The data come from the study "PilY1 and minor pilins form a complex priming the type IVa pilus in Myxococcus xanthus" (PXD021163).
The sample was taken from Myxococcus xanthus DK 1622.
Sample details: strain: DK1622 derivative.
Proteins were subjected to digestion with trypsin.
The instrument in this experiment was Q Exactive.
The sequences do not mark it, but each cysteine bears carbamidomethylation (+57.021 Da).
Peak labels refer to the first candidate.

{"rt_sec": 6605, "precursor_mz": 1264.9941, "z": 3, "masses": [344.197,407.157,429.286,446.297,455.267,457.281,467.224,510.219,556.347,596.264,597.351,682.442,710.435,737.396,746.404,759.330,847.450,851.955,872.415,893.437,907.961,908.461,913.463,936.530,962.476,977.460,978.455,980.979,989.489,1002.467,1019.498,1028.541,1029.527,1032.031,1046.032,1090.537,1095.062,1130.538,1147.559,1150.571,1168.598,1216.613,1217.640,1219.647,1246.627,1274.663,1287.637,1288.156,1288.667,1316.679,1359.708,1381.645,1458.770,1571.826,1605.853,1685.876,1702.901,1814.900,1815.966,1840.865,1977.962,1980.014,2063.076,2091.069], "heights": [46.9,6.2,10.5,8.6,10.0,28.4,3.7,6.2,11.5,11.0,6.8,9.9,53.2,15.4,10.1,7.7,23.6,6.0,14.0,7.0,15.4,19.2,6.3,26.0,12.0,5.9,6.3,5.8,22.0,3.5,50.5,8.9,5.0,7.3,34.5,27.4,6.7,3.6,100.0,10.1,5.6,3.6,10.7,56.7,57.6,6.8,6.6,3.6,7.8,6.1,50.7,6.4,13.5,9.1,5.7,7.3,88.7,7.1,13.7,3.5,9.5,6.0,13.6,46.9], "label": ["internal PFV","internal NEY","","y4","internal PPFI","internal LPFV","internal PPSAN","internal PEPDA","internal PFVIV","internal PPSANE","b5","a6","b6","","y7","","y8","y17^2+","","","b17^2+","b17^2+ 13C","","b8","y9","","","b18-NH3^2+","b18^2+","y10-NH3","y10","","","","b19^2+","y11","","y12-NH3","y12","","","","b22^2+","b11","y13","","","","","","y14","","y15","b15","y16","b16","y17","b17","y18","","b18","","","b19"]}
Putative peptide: RVPPFIPEPDAPPSANEYLPFVIVGAGDTGNESLVK
Conf.: confident
Modified residues: none
Bonds covered: 20 of 35
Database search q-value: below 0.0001
Species: Myxococcus xanthus